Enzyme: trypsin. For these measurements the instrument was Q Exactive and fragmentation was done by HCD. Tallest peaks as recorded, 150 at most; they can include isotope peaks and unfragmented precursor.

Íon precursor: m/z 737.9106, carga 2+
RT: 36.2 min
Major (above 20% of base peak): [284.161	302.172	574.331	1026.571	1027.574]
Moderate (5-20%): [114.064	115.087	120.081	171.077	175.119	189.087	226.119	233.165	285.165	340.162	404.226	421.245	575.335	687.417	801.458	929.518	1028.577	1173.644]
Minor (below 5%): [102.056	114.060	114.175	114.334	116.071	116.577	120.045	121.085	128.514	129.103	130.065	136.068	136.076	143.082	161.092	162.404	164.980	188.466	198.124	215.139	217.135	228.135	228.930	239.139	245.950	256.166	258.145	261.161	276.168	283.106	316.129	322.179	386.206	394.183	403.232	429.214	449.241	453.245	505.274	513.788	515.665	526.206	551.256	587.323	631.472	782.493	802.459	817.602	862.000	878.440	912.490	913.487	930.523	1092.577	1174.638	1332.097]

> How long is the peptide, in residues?
It contains 14 residues.

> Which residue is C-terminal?
Arginine, symbol R.

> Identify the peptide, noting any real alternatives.
STLFPQNIGIGATR (confidence 0.99)

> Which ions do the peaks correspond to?
120.08: imm(F)
121.09: imm(F) isotope
161.09: a2
171.08: b2-H2O
175.12: y1
189.09: b2
198.12: internal PQ-CO
215.14: internal TL
226.12: internal PQ
228.14: internal NI
233.17: internal LF-CO
261.16: internal LF
276.17: y2
284.16: b3-H2O
285.17: b3-H2O isotope
302.17: b3
340.16: internal PQN
404.23: y4
421.25: a4
449.24: b4
453.25: internal PQNI
505.27: y10-NH3 2+
513.79: y10 2+
574.33: y6
575.34: y6 isotope
587.32: y11 2+
687.42: y7
801.46: y8
802.46: y8 isotope
912.49: y9-NH3
913.49: y9-NH3 isotope
929.52: y9
930.52: y9 isotope
1026.57: y10
1027.57: y10 isotope
1028.58: y10 2nd isotope
1173.64: y11
1174.64: y11 isotope

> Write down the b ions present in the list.
b2, b3 and b4.

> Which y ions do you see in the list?
y1, y2, y4, y6, y7, y8, y9, y10 and y11.

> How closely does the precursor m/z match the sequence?
Using the theoretical m/z of 737.9043, one obtains an error of +8.6 ppm.

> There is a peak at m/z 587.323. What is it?
The peak at m/z 587.323 belongs to y11 2+, i.e. the last 11 residues (FPQNIGIGATR), charge 2+.